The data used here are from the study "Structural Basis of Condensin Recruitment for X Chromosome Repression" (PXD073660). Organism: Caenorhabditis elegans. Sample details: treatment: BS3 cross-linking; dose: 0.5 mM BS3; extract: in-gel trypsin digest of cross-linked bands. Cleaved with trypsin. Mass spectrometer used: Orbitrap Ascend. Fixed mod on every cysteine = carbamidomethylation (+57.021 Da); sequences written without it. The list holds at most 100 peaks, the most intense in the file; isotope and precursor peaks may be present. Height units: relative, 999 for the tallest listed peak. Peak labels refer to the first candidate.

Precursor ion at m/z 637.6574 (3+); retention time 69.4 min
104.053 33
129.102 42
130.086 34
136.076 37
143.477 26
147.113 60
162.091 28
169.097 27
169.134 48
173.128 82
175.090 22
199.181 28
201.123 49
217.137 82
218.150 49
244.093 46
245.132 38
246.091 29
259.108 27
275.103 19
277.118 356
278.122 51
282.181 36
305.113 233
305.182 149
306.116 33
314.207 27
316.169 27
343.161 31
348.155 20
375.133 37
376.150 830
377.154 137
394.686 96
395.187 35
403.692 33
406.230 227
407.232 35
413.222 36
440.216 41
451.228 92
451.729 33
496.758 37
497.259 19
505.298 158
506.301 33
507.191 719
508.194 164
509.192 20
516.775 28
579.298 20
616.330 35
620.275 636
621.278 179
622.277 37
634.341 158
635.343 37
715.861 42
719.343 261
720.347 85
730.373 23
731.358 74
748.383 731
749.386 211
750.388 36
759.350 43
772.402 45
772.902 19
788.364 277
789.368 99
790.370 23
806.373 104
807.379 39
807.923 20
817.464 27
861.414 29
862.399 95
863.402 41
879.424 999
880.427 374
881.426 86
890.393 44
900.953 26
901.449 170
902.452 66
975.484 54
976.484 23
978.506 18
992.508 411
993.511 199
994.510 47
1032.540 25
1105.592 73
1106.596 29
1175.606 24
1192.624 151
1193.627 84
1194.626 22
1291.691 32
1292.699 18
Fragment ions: y1 +K at 147.113, y2 +A at 218.150, y3 +S at 305.182, y4 +T at 406.230, y5 +V at 505.298, y6 +E at 634.341, y7 +N at 748.383, y8 +M at 879.424, y8^2+ at 440.216, y9 +L at 992.508, y9^2+ at 496.758, y10 +L at 1105.592, y11 +S at 1192.624, y12 +V at 1291.691, b2 +(+26.02)-DY at 305.113, b3 +A at 376.150, b4 +M at 507.191, b5 +I at 620.275, b6 +V at 719.343, b7 +S at 806.373, b9 +LL at 1032.540, y1-H2O at 129.102, y1-NH3 at 130.086, y2-NH3 at 201.123, y6-H2O at 616.330, y7-H2O at 730.373, y7-NH3 at 731.358, y8-H2O at 861.414, y8-NH3 at 862.399, y9-NH3 at 975.484, y11-NH3 at 1175.606, b7-H2O at 788.364, b8-H2O at 901.449, a2 at 277.118, a3 at 348.155, internal-MI-CO at 217.137, internal-NE at 244.093, internal-MI at 245.132, internal-MN at 246.091, internal-SLL at 314.207, internal-AMI at 316.169, internal-NEV at 343.161, internal-MNE at 375.133, M immonium at 104.053, Y immonium at 136.076, a2 M+1 at 278.122, b2 M+1 at 306.116, b3 M+1 at 377.154, y4 M+1 at 407.232, y9^2+ M+1 at 497.259, y5 M+1 at 506.301, b4 M+1 at 508.194, b5 M+1 at 621.278, b5 M+2 at 622.277, y6 M+1 at 635.343, b6 M+1 at 720.347, y7 M+1 at 749.386, y7 M+2 at 750.388, b7-H2O M+1 at 789.368, b7-H2O M+2 at 790.370, b7 M+1 at 807.379, y8-NH3 M+1 at 863.402, y8 M+1 at 880.427, y8 M+2 at 881.426, b8-H2O M+1 at 902.452, y9-NH3 M+1 at 976.484, y9 M+1 at 993.511, y9 M+2 at 994.510, y10 M+1 at 1106.596, y11 M+1 at 1193.627, y11 M+2 at 1194.626, y12 M+1 at 1292.699
Best candidate: (+26.02)-DYAMIVSLLMNEVTSAK
Match confidence: probable, 85%
Theoretical neutral mass: 1909.9529 Da
Precursor mass error: -1.3 ppm
Bond coverage: 15 of 16
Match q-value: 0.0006
Protein: Chromosome condensation protein dpy-27 (dpy-27, P48996)
Residues: 1146-1162
Species: Caenorhabditis elegans
Neutral mass: 1909.950 Da
Stretches of unproven order: D1-Y2